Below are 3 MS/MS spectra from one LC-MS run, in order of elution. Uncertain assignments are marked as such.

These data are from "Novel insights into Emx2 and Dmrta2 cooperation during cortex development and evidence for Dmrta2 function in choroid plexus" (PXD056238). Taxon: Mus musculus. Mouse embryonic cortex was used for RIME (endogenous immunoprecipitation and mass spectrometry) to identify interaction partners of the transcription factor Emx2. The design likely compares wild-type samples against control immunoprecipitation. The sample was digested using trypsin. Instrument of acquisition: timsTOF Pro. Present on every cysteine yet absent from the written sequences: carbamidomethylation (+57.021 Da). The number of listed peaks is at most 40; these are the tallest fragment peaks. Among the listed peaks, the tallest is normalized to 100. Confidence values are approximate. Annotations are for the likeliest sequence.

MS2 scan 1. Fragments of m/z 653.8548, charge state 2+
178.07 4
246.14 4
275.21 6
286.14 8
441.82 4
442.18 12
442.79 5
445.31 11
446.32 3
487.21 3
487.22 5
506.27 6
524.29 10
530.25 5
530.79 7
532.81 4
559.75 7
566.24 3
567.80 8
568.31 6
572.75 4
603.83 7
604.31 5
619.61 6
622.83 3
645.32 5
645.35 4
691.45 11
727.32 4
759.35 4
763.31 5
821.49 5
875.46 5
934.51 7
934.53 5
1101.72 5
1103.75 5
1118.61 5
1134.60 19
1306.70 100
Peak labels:
* 445.31 = y4
* 691.45 = y6
* 934.53 = y8
* 1134.60 = y10
* 567.80 = y10^2
* 487.21 = b5
* 763.31 = b7
Best hit: TAAENEFVGLKK, fairly high
Theoretical neutral mass: 1305.6929 Da | Explained intensity: 19% | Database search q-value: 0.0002 | Measured neutral mass: 1305.695 Da

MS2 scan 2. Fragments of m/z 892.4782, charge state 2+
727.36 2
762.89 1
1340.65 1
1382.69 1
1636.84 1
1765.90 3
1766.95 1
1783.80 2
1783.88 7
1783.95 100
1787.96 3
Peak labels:
* 1382.69 = b12
* 727.36 = b13^2
* 762.89 = b14^2
* 1783.95 = parent
Best hit: LAQQMENRPSVQAALK, low
Measured neutral mass: 1782.942 Da

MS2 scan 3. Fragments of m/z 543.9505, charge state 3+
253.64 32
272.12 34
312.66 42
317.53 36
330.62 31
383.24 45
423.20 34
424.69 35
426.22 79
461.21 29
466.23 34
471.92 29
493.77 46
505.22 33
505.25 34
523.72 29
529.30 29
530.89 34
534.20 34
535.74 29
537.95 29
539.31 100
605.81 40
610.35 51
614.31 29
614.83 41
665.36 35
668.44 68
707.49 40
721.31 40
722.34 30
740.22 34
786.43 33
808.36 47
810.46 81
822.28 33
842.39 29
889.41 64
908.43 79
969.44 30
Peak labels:
* 426.22 = y3
* 539.31 = y4
* 610.35 = y5
* 810.46 = y7
* 614.83 = y11^2
* 471.92 = y13^3
* 721.31 = b7
* 605.81 = y11-H2O^2
* 889.41 = b9-H2O
* 537.95 = parent-H2O^3
Best hit: TDGKGDFVSLALHNR, fairly high
Theoretical neutral mass: 1628.8271 Da | Explained intensity: 33% | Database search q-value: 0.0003 | Measured neutral mass: 1628.830 Da